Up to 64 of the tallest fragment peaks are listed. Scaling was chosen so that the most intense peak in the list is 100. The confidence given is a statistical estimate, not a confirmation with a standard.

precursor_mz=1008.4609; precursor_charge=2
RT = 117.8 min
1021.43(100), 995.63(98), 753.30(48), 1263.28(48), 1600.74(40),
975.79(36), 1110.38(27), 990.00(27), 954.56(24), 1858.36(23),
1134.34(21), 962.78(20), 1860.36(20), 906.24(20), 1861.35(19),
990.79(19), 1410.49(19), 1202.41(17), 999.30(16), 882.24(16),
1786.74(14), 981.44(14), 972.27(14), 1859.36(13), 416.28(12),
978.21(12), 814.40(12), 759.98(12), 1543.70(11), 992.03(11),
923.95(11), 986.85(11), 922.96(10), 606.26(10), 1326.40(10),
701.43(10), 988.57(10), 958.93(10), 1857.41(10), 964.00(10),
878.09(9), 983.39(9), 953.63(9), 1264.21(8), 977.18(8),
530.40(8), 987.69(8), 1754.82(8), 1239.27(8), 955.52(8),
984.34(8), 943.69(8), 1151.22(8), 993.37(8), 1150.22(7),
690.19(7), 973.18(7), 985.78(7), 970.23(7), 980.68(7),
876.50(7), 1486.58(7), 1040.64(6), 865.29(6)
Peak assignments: 606.26 y6 | 753.30 y7 | 882.24 y8 | 995.63 y9 | 1110.38 y10 | 1239.27 y11 | 1326.40 y12 | 1486.58 y13 | 1543.70 y14 | 1600.74 y15 | 416.28 b1 | 530.40 b3 | 690.19 b4 | 906.24 b6 | 1021.43 b7 | 1134.34 b8 | 1263.28 b9 | 1410.49 b10 | 1754.82 b14 | 865.29 y8-17 | 993.37 a7 | 999.30 precursor-18^2+ | 1264.21 b9 13C
Best candidate: (+229.16)-WGGC(+57.02)SEDIEFGGMVSR (99%)
Modified residues: a TMT 6/10/11-plex tag on the N-terminus and carbamidomethylation on C4; Monoisotopic mass: 2014.9080 Da; Precursor mass error: -0.4 ppm; Cleavages seen: 11 of 15; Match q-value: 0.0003; From protein: Protein Wnt-3a (WNT3A, P56704); Protein's organism: Homo sapiens

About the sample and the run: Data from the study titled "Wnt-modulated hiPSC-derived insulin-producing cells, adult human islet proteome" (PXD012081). Species of origin: Homo sapiens. Recorded for this sample: run type: fraction series; material: hiPSC-derived pancreatic endocrine cells and adult pancreatic islets (mixed in TMT pool); extract: basic pH reversed-phase peptide fraction. Digest: trypsin. Fragmentation: CID; instrument: Orbitrap Fusion. Fragment m/z values are accurate only to about 0.5.